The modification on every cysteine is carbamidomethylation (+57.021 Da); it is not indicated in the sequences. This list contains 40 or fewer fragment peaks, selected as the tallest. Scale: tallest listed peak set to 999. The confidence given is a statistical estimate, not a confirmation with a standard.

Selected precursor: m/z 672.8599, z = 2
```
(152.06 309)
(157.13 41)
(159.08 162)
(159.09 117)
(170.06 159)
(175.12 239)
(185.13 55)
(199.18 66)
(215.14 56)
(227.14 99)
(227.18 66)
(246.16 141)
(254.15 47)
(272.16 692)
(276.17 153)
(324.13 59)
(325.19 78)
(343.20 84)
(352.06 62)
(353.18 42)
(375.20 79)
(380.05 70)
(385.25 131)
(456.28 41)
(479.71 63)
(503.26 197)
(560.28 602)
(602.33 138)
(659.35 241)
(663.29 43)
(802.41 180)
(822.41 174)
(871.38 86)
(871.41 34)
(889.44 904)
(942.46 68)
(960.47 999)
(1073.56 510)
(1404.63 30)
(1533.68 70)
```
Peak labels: y1 +R = 175.12 | y3 +AE = 375.20 | y4 +Q = 503.26 | y5 +V = 602.33 | y7 +EA = 802.41 | y8 +S = 889.44 | y9 +A = 960.47 | y10 +L = 1073.56 | b2 +SA = 159.08 | b3 +I = 272.16 | b4 +L = 385.25 | b5 +A = 456.28 | y9-H2O = 942.46 | b3-H2O = 254.15 | int. AI-CO = 157.13 | int. AI = 185.13 | int. IL-CO = 199.18 | int. IL = 227.18
Match: SAILASEAVQAER
Chance of being right: 99%
Elemental formula: C56H97N17O21; Mass error: +0.6 ppm; Explained intensity: 62%; From protein: Stomatin-like protein stl-1 (stl-1, H2FLJ1); Protein positions: 224-236; Taxon: Caenorhabditis elegans; Residues whose order the peaks leave open: S1-A2, E7-A8, A11-E12

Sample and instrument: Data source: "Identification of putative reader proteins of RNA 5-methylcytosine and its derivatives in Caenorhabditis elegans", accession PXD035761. This sample is of Caenorhabditis elegans origin. Digest: trypsin. Mass spectrometer used: Q Exactive. Peaks come from MaxQuant's processed lists, in which most multiply charged fragments are given as 1+.